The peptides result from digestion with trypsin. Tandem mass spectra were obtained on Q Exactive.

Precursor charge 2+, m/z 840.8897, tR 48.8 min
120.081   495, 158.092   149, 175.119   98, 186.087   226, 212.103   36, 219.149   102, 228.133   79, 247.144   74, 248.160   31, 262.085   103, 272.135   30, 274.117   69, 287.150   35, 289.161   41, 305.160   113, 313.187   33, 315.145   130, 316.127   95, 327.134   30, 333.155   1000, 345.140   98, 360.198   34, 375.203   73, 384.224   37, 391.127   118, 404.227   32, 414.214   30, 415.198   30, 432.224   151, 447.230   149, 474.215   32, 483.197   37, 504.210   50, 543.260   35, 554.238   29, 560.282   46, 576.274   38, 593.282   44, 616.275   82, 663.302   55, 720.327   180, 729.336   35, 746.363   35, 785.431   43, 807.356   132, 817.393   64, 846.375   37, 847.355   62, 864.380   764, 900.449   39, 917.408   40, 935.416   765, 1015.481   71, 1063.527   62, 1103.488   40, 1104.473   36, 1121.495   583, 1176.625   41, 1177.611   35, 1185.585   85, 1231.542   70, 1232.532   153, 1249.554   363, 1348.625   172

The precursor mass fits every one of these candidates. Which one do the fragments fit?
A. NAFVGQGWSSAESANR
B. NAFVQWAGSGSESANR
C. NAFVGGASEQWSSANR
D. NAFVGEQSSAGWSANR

Option B: NAFVQWAGSGSESANR. Matched fragment ions of the b and y series: 10 for A, 19 for B, 10 for C and 12 for D.

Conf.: confident, 99%
Ion assignments: imm F 120.08, a2 158.09, y1 175.12, b2 186.09, internal-FV-CO 219.15, internal-VQ 228.13, internal-FV 247.14, y2-NH3 272.14, y2 289.16, a3 305.16, b3-H2O 315.15, b3-NH3 316.13, b3 333.16, y3 360.20, internal-FVQ 375.20, a4 404.23, b4-H2O 414.21, b4-NH3 415.20, b4 432.22, y4 447.23, b5-NH3 543.26, b5 560.28, y5 576.27, y12-H2O++ 616.28, y6 663.30, y7 720.33, b6-NH3 729.34, b6 746.36, y8 807.36, b7 817.39, y9-H2O 846.38, y9-NH3 847.36, y9 864.38, y10-H2O 917.41, y10 935.42, y11-H2O 1103.49, y11-NH3 1104.47, y11 1121.50, y12-H2O 1231.54, y12-NH3 1232.53, y12 1249.55, y13 1348.63
Probably co-isolated: LAQALGINDLGNTPQR, 2+, precursor 840.95. Ions: b3 313.19, b4 384.22, y7 785.43, y8 900.45